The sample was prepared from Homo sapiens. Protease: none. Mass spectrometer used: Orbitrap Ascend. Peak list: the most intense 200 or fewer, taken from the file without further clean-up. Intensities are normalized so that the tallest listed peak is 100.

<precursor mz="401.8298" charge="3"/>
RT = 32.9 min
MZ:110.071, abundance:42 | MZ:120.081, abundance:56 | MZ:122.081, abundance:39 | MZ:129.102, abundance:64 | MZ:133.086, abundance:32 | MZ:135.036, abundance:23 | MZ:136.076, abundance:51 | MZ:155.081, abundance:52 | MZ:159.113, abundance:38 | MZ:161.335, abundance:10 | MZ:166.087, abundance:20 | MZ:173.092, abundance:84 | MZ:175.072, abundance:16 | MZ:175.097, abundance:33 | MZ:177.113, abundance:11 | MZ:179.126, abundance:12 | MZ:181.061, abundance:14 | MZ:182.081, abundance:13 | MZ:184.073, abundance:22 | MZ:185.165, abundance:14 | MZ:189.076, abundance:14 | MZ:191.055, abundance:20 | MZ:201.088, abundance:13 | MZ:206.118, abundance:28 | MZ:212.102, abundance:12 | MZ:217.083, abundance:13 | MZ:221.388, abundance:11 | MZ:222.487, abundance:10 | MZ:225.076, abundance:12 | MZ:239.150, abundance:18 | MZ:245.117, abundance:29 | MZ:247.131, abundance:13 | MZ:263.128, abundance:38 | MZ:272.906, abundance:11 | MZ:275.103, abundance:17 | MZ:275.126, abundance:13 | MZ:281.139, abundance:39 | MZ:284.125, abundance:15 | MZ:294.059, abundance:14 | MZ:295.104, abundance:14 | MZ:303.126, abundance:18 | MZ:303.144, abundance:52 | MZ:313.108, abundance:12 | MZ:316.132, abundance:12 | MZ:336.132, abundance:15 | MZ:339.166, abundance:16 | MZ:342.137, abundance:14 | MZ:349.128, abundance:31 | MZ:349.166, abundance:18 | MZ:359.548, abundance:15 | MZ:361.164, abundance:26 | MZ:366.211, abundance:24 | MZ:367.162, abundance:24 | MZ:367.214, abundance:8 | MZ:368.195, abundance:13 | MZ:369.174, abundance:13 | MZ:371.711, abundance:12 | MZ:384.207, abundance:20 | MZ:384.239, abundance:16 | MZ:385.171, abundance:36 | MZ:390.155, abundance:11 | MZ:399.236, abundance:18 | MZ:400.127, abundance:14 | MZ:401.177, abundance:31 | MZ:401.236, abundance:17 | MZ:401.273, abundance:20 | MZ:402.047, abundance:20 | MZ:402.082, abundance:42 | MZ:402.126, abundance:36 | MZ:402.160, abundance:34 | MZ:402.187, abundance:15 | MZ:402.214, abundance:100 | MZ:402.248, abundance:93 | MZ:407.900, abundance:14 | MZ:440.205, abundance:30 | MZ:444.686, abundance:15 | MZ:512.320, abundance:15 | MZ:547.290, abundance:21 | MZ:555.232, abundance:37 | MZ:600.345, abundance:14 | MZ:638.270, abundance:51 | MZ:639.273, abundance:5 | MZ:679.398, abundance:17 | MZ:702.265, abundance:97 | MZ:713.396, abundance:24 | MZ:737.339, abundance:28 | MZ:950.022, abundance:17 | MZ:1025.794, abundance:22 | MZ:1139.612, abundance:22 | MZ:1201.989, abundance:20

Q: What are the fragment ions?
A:
  166.087 y1+
  303.144 y2+
  440.205 y3+
  555.232 y4+
  702.265 y5+
  444.686 y7++
  201.088 b2+
  638.270 y5-CH4SO+
  737.339 y6-CH4SO+
  173.092 a2+
  390.155 int(DHH)
  400.127 int(M(+15.99)DH)
  110.071 immonium H
  120.081 immonium F
  639.273 y5-CH4SO+ isotope

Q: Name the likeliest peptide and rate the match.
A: AEDSVM(+15.99)DHHF - 99%

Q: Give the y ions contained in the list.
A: y1, y2, y3, y4, y5 and y7.

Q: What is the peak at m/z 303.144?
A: The peak at m/z 303.144 belongs to y2+, i.e. the last 2 residues (HF), charge 1+.

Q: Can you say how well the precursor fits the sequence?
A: Calc. m/z 401.8294, error +1.1 ppm.

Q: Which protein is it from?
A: SERPINE1 mRNA-binding protein 1 (SERBP1, Q8NC51), residues 335 to 344.